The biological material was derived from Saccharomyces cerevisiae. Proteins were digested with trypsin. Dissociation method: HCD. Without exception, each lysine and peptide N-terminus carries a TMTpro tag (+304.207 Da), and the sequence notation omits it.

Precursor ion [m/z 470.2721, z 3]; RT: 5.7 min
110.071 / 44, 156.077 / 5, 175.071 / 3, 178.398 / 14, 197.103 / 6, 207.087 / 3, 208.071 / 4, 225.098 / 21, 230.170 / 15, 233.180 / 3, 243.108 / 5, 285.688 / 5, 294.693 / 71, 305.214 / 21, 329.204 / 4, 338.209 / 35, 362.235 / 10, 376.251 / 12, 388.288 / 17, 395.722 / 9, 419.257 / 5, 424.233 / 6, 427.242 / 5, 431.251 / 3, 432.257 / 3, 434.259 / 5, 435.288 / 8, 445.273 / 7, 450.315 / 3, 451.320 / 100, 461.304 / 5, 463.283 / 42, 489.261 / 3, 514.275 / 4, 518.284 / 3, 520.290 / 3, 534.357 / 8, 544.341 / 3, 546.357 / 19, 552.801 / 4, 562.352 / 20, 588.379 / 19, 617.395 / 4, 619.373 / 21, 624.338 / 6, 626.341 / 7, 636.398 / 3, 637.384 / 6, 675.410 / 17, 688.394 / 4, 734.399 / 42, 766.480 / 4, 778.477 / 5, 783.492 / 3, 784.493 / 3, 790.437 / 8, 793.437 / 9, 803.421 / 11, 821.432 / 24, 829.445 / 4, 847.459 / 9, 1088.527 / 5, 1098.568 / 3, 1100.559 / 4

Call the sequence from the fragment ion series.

Precursor m/z = 470.2721, charge = 3+, neutral mass = 1407.794 Da.

y ladder as read from the C-terminus, with water plus a proton (19.018) as the base:
y1 451.320: +432.302 = K(+304.21)
y2 588.379: +137.059 = H
y3 675.410: +87.031 = S
y4 790.437: +115.027 = possibly D
y5 847.459: +57.022 = G
Taking the last y ion from MH+ leaves 561.34 = a gap that could be A + W, or R + T, after taking off the terminal +304.21

b-ion ladder, read starting at the N-terminus, from a single proton (1.007):
b1 362.235: +361.228 = G with the terminal +304.21
b2 463.283: +101.048 = T
b3 562.352: +99.069 = V
b4 619.373: +57.021 = G
b5 734.399: +115.026 = possibly D
b6 821.432: +87.033 = S
Remaining mass between the last b ion and MH+ - H2O: 569.36 = a gap that could be H + K(+304.21)

Putting the steps together: GTVG[gap 115.026]SHK. This is not a full sequence.

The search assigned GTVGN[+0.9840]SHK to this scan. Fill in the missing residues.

- N[+0.9840]: calculated 115.027, observed 115.026
The whole peptide comes to 1407.797 Da, against 1407.794 measured.

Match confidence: confident, 99%
Marked peaks: imm. H 110.071 | int. SH-CO 197.103 | int. SH-H2O 207.087 | int. SH 225.098 | y2++ 294.693 | intact tag 305.214 | y3-H2O++ 329.204 | y3++ 338.209 | b1 362.235 | y4++ 395.722 | y5++ 424.233 | a2 435.288 | b2-H2O 445.273 | y1 451.320 | b2 463.283 | a3 534.357 | b3-H2O 544.341 | b3 562.352 | y2 588.379 | b4 619.373 | y3 675.410 | b5 734.399 | y4 790.437 | a6 793.437 | b6-H2O 803.421 | b6 821.432 | y5-H2O 829.445 | y5 847.459